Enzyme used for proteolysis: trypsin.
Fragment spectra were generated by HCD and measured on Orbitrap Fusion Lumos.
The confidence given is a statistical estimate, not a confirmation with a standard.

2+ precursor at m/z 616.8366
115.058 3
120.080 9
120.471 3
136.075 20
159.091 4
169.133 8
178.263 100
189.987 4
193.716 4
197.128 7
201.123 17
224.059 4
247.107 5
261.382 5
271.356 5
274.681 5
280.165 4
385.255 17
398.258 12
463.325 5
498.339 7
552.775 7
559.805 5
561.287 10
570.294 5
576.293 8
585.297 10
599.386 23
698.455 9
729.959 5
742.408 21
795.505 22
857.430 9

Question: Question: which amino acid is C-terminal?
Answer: R (arginine).

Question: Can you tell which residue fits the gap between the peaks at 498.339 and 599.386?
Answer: The residue matching the gap of 101.047 is threonine (T), residue mass 101.048.

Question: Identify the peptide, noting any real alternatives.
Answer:
1. [-17.0265]-QYYPVTIPLR, secure

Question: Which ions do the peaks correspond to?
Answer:
136.08  Imm-Y
247.11  a2
385.26  y3
398.26  y7++
498.34  y4
599.39  y5
698.46  y6
795.51  y7